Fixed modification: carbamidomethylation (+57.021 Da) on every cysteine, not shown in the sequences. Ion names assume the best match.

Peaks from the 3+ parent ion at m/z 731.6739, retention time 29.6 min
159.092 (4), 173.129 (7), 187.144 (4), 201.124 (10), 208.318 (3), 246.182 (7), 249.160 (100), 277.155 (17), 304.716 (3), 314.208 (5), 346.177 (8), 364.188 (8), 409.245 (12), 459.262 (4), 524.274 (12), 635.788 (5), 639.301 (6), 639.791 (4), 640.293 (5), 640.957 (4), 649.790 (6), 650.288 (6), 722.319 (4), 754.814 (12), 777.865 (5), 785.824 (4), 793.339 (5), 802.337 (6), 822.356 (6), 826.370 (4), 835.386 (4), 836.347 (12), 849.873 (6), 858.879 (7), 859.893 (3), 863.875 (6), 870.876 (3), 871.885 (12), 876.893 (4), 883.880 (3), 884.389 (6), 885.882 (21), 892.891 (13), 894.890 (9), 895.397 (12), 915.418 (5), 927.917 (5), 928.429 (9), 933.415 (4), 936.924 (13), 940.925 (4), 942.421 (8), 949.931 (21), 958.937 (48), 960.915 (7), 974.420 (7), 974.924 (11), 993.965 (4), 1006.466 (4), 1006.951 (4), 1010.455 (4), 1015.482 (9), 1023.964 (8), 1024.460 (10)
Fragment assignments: 246.182 -> y2, 409.245 -> y3, 524.274 -> y4, 639.301 -> y5, 802.337 -> y13++, 858.879 -> y14++, 915.418 -> y15++, 958.937 -> y16++, 1015.482 -> y17++, 277.155 -> b2, 364.188 -> b3, 777.865 -> b13++, 835.386 -> b14++, 892.891 -> b15++, 974.420 -> b16++, 1023.964 -> b17++, 793.339 -> y13-H2O++, 849.873 -> y14-H2O++, 949.931 -> y16-H2O++, 1006.466 -> y17-H2O++, 346.177 -> b3-H2O, 459.262 -> b4-H2O, 826.370 -> b14-H2O++, 883.880 -> b15-H2O++, 249.160 -> a2, 173.129 -> int IS-CO, 201.124 -> int IS, 314.208 -> int ISL, 884.389 -> b15-H2O++ 13C, 974.924 -> b16++ 13C, 1024.460 -> b17++ 13C
Sequence: YISLIYTNYEAGKDDYVK plus a calcium ion in place of two protons (+37.947 Da), site not determined [very likely]
Protein's organism: Homo sapiens; Neutral mass: 2192.000 Da

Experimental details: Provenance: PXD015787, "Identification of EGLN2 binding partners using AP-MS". The sample originates from Homo sapiens. Sample details: material: cell lysate GST pull-down; extract: GST affinity purification, tryptic peptides. Digestion enzyme: trypsin. Acquisition: HCD on Q Exactive.